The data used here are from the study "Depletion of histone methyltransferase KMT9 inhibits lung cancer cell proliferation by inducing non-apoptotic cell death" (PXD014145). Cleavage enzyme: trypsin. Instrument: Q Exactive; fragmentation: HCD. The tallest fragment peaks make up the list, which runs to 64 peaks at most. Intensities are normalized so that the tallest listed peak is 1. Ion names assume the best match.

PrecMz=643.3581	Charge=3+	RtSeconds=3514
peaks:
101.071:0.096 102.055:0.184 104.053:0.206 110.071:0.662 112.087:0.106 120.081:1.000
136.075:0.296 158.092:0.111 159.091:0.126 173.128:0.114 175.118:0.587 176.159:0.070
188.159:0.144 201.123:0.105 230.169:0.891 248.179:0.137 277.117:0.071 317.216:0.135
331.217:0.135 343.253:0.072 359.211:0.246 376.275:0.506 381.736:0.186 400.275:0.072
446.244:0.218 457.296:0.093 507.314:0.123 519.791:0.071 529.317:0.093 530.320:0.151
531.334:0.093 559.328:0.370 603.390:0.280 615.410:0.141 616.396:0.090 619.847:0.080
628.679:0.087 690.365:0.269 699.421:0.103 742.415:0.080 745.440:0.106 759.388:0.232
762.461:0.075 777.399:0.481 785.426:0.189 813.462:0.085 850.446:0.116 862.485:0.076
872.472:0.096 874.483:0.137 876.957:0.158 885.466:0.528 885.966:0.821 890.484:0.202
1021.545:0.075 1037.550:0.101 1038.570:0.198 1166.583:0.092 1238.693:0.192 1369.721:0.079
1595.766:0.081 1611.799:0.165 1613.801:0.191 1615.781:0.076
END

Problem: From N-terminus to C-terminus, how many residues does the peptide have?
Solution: A total of 12 residues.

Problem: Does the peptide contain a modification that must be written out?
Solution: Yes. What should be reported: a TMT 6/10/11-plex tag on the N-terminus and a TMT 6/10/11-plex tag on K11.

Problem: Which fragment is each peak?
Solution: 175.118: y1, 317.216: y3(2+), 762.461: y4, 381.736: y4(2+), 1038.570: y6, 519.791: y6(2+), 1238.693: y8, 619.847: y8(2+), 1369.721: y9, 785.426: y11(2+), 359.211: b1, 446.244: b2, 559.328: b3, 690.365: b4, 777.399: b5, 890.484: b6, 1037.550: b7, 1166.583: b8, 158.092: y1-NH3, 615.410: y3-H2O, 616.396: y3-NH3, 745.440: y4-NH3, 874.483: y5-NH3, 1021.545: y6-NH3, 759.388: b5-H2O, 872.472: b6-H2O, 331.217: a1, 531.334: a3, 862.485: a6, 173.128: internal SL-CO, 201.123: internal SL, 277.117: internal FE, 102.055: E immonium, 104.053: M immonium, 112.087: R-NH3 immonium, 120.081: F immonium, 230.169: whole tag

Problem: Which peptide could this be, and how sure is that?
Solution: (tmt)-ESLMSLFEETK(tmt)R [secure, 99%]

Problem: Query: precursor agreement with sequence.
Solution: Calculated m/z 643.3570 implies an error of +1.8 ppm.

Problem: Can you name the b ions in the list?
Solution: b1, b2, b3, b4, b5, b6, b7 and b8.